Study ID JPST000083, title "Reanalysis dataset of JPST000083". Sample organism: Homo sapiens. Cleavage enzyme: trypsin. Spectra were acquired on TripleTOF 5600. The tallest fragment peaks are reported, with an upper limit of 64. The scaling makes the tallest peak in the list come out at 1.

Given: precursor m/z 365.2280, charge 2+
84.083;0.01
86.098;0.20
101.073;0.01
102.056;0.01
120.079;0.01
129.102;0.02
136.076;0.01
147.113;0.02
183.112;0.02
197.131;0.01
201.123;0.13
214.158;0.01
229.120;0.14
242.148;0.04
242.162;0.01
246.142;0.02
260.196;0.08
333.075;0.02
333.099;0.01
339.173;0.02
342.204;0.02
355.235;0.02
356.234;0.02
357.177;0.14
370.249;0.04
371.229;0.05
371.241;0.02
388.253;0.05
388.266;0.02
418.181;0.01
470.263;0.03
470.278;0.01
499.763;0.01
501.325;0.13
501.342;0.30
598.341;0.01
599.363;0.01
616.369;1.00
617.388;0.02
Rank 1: DLLGALK (possible); or DILGALK (possible); or DLIGIAK (unlikely)
Labelled peaks, assuming the first:
84.083;0.01 (none)
86.098;0.20 (L/I immonium)
101.073;0.01 (none)
102.056;0.01 (none)
120.079;0.01 (none)
129.102;0.02 (y(1)-H2O)
136.076;0.01 (none)
147.113;0.02 (y(1))
183.112;0.02 (none)
197.131;0.01 (none)
201.123;0.13 (a(2))
214.158;0.01 (none)
229.120;0.14 (b(2))
242.148;0.04 (none)
242.162;0.01 (none)
246.142;0.02 (none)
260.196;0.08 (y(2))
333.075;0.02 (none)
333.099;0.01 (none)
339.173;0.02 (none)
342.204;0.02 (b(3))
355.235;0.02 (int. LLGA)
356.234;0.02 (none)
357.177;0.14 (none)
370.249;0.04 (y(4)-H2O)
371.229;0.05 (y(4)-NH3)
371.241;0.02 (none)
388.253;0.05 (y(4))
388.266;0.02 (none)
418.181;0.01 (none)
470.263;0.03 (b(5))
470.278;0.01 (none)
499.763;0.01 (none)
501.325;0.13 (none)
501.342;0.30 (y(5))
598.341;0.01 (none)
599.363;0.01 (none)
616.369;1.00 (none)
617.388;0.02 (none)